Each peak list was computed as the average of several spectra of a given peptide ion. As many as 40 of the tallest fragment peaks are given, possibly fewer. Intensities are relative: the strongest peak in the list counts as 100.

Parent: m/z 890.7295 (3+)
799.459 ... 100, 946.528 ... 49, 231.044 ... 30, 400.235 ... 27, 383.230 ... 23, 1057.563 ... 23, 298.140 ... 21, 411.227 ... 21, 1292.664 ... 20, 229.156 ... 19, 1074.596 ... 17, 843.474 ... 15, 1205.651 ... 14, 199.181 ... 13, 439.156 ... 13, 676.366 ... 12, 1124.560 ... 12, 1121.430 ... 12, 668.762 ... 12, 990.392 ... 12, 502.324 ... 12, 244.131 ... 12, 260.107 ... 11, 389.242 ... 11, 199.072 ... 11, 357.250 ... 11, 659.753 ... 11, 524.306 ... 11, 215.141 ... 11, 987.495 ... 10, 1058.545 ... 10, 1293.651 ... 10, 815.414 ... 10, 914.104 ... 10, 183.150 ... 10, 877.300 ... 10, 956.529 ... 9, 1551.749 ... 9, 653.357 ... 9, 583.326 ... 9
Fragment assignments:
* 260.107 = int. MQ
* 298.140 = int. PAE
* 389.242 = y3
* 400.235 = y7++
* 411.227 = int. PAEL
* 502.324 = y4
* 524.306 = int. PAELI
* 653.357 = int. PAELIE
* 799.459 = y7
* 946.528 = y8
* 1057.563 = y9-NH3
* 1074.596 = y9
* 1205.651 = y10
* 1292.664 = y11
* 1293.651 = y11 iso1
* 1551.749 = y13
Shortlist:
  C(gsh)SMIEHIMQSMQFPAELIEK (90%)
Mods: glutathionylation on C1
Intensity explained: 55%
Bonds covered: 8 of 19
Protein: Negative modulator of initiation of replication (seqA, P0AFY8)

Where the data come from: The analysed material came from Escherichia coli. The fragmentation method was HCD.